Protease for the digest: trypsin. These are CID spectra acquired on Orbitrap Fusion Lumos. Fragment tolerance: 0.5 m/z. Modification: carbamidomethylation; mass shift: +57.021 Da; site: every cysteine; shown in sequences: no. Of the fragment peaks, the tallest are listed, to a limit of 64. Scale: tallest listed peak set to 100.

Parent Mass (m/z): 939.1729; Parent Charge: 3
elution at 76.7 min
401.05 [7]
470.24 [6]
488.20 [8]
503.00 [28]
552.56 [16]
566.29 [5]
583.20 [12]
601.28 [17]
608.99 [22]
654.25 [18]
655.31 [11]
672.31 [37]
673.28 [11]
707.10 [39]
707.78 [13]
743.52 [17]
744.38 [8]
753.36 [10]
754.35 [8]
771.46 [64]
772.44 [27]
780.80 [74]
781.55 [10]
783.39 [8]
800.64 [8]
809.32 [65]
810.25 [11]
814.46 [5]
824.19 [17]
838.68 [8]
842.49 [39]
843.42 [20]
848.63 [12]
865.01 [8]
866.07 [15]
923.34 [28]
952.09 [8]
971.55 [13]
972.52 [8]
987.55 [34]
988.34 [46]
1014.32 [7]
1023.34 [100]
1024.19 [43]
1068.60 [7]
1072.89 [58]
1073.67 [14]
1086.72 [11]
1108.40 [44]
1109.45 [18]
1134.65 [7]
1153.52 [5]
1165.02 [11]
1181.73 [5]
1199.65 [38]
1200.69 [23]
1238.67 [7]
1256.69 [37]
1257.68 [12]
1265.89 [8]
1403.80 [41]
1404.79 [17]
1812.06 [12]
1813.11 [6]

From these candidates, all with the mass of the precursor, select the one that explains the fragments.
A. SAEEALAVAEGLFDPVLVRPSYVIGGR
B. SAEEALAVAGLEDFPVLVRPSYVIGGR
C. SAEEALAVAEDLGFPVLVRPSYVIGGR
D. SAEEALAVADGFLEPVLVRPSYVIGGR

Answer: C
Matched b and y ions per candidate: 19 for A, 19 for B, 25 for C and 18 for D.

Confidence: near certain, 99%
Interpreted peaks: 1023.34: y19++, 780.80: y14++, 809.32: y15++, 771.46: b8+, 1072.89: y20++, 1108.40: y21++, 1403.80: b14+, 707.10: y13++, 842.49: b9+, 1199.65: b12+, 1256.69: b13+, 672.31: b7+, 987.55: y18++, 503.00: y9++, 923.34: y17++, 772.44: b8+ iso1, 1200.69: b12+ iso1, 608.99: y11++, 843.42: b9+ iso1, 743.52: a8+, 601.28: b6+, 1404.79: b14+ iso1, 552.56: y10++, 971.55: b10+, 1812.06: b18+, 1257.68: b13+ iso1, 673.28: b7+ iso1, 1086.72: y10-NH3+ or b11+, 1165.02: y22++, 753.36: b8-H2O+, 488.20: b5+, 972.52: b10+ iso1, 1014.32: y19-H2O++, 1068.60: b11-H2O+, 1238.67: b13-H2O+, 1813.11: b18+ iso1, 470.24: b5-H2O+, 814.46: a9+, 1181.73: b12-H2O+